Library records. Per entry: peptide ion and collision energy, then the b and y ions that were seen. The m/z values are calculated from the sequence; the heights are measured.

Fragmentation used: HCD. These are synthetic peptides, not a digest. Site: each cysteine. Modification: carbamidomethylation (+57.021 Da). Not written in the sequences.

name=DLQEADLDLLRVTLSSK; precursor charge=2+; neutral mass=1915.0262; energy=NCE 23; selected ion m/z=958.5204
# m/z|интенсивность|отнесение
147.1128|23|y1+
229.1183|9|b2+
234.1448|19|y2+
321.1768|30|y3+
357.1768|15|b3+
434.2609|17|y4+
486.2195|9|b4+
535.3086|17|y5+
557.2566|15|b5+
634.3770|16|y6+
672.2835|37|b6+
715.9143|17|y13++
741.8936|15|b13++
785.3676|20|b7+
790.4781|20|y7+
798.4356|10|b14++
844.4649|43|y15++
900.3945|15|b8+
901.0069|100|y16++
903.5622|15|y8+
1016.6462|44|y9+
1126.5626|11|b10+
1131.6732|23|y10+
1244.7573|49|y11+
1359.7842|20|y12+
1381.7322|25|b12+
1430.8213|20|y13+
1482.7799|19|b13+
1559.8639|11|y14+
1595.8639|30|b14+
1682.8960|20|b15+
1769.9280|15|b16+

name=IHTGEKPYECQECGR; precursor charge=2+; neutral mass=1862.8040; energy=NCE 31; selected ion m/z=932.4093
# m/z|интенсивность|отнесение
232.1404|2|y2+
251.1503|43|b2+
352.1979|17|b3+
392.1711|6|y3+
409.2194|2|b4+
521.2137|2|y4+
538.2620|15|b5+
599.7344|2|y9++
649.2722|2|y5+
663.7819|6|y10++
666.3569|19|b6+
756.8139|5|y12++
807.3378|43|y13++
809.3029|9|y6+
875.8672|37|y14++
926.4730|2|b8+
938.3455|5|y7+
1055.5156|2|b9+
1101.4088|5|y8+
1198.4615|100|y9+
1326.5565|19|y10+
1343.6049|1|b11+
1455.5991|4|y11+
1472.6475|2|b12+
1512.6206|20|y12+
1613.6682|26|y13+

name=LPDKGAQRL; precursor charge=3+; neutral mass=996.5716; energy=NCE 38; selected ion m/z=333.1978
# m/z|интенсивность|отнесение
132.1019|1|y1+
288.2030|7|y2+
336.7112|4|y6++
394.2247|2|y7++
416.2616|8|y3+
487.2987|14|y4+
544.3202|100|y5+
672.4152|41|y6+
787.4421|34|y7+

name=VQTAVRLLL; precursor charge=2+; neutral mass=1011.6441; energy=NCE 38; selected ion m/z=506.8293
# m/z|интенсивность|отнесение
132.1019|5|y1+
228.1343|23|b2+
245.1860|3|y2+
328.1979|2|b6++
329.1819|3|b3+
514.3712|9|y4+
613.4396|13|y5+
655.3886|4|b6+
684.4767|27|y6+
768.4727|3|b7+
785.5244|100|y7+
913.5829|7|y8+

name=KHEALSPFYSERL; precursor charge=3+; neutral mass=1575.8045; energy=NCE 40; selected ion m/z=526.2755
# m/z|интенсивность|отнесение
132.1019|1|y1+
266.1612|10|b2+
288.2030|14|y2+
333.6821|3|b6++
334.1741|2|y5++
382.2085|14|b7++
395.2037|5|b3+
417.2456|11|y3+
456.2347|8|y7++
466.2408|6|b4+
504.2776|67|y4+
579.3250|6|b5+
666.3569|20|b6+
667.3409|100|y5+
814.4094|42|y6+
910.4781|4|b8+
911.4622|16|y7+
998.4942|2|y8+

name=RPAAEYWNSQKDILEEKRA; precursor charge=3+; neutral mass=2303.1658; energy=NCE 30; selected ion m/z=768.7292
# m/z|интенсивность|отнесение
374.2510|58|y3+
396.2354|8|b4+
494.7354|17|b8++
503.2936|25|y4+
525.2780|33|b5+
538.2514|25|b9++
551.3168|25|y9++
632.3362|42|y5+
658.8621|25|y11++
688.3413|50|b6+
723.8417|83|b12++
745.4203|92|y6+
780.3837|25|b13++
858.5043|50|y7+
874.4206|33|b7+
973.5313|100|y8+
988.4636|42|b8+
1074.5397|17|y18++
1075.4956|25|b9+
1101.6262|42|y9+
1203.5542|25|b10+

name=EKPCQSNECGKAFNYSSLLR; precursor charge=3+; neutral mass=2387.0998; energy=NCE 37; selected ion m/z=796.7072
# m/z|интенсивность|отнесение
175.1190|32|y1+
258.1448|4|b2+
288.2030|8|y2+
401.2871|5|y3+
488.3191|14|y4+
567.2211|6|b9++
575.3511|39|y5+
599.8326|4|y10++
628.3433|7|y11++
708.3586|11|y12++
738.4145|41|y6+
772.8799|4|y13++
829.9014|6|y14++
852.4574|62|y7+
873.4174|15|y15++
937.4467|7|y16++
999.5258|79|y8+
1017.4620|16|y17++
1065.9884|29|y18++
1070.5629|100|y9+
1133.4351|4|b9+
1190.4565|4|b10+
1198.6578|11|y10+
1255.6793|26|y11+
1415.7100|22|y12+
1544.7526|7|y13+
1658.7955|6|y14+
1745.8275|7|y15+

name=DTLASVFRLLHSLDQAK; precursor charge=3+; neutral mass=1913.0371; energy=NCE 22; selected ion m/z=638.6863
# m/z|интенсивность|отнесение
217.0819|14|b2+
330.1660|14|b3+
346.2085|14|y3+
399.7089|14|y7++
401.2031|29|b4+
627.3537|29|b11++
661.3515|29|y6+
664.3777|43|y11++
713.9119|29|y12++
757.4279|100|y13++
784.9252|29|b14++
792.9465|100|y14++
798.4105|29|y7+
849.4885|57|y15++

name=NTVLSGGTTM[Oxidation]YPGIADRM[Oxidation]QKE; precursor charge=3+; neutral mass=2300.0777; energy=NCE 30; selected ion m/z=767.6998
# m/z|интенсивность|отнесение
148.0604|4|y1+
216.0979|97|b2+
276.1554|9|y2+
315.1663|76|b3+
354.1789|3|y5++
428.2504|14|b4+
515.2824|4|b5+
580.7900|16|y10++
662.3217|9|y11++
707.3505|18|y5+
735.8394|5|y12++
786.3633|11|y13++
822.3774|6|y6+
836.8871|6|y14++
865.3978|16|y15++
893.4146|16|y7+
893.9086|49|y16++
937.4246|100|y17++
993.9666|73|y18++
1043.5009|24|y19++
1063.5200|7|y9+
1160.5729|59|y10+
1323.6361|10|y11+

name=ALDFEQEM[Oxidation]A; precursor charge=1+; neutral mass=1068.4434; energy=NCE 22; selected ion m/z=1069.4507
# m/z|интенсивность|отнесение
237.0903|5|y2+
300.1554|5|b3+
366.1329|13|y3+
447.2238|6|b4+
494.1915|66|y4+
576.2664|23|b5+
623.2341|23|y5+
704.3250|62|b6+
770.3026|22|y6+
833.3676|100|b7+
885.3295|19|y7+
980.4030|75|b8+
998.4135|2|y8+

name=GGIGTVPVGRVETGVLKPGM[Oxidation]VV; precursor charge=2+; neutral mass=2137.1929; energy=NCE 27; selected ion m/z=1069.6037
# m/z|интенсивность|отнесение
485.2718|2|b6+
518.2643|100|y5+
646.3593|15|y6+
759.4433|5|y7+
827.4714|8|y16++
859.5016|5|b18++
961.5300|5|b20++
1011.0643|20|b21++
1016.5809|5|y10+
1041.0930|2|y21++
1122.6266|5|b12+
1223.6743|2|b13+
1379.7642|10|b15+
1492.8481|18|b16+
1620.9431|52|b17+
1653.9357|8|y16+

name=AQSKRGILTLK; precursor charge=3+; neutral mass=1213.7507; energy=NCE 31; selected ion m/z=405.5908
# m/z|интенсивность|отнесение
147.1128|38|y1+
200.1030|31|b2+
260.1969|30|y2+
287.1350|3|b3+
294.2100|2|y5++
361.2445|8|y3+
371.2219|2|b7++
400.7713|4|y7++
427.7640|3|b8++
464.8188|8|y8++
474.3286|100|y4+
478.2878|6|b9++
508.3347|100|y9++
534.8298|3|b10++
572.3641|23|y10++
587.4127|57|y5+
644.4341|9|y6+
741.4366|2|b7+
854.5207|2|b8+
955.5684|2|b9+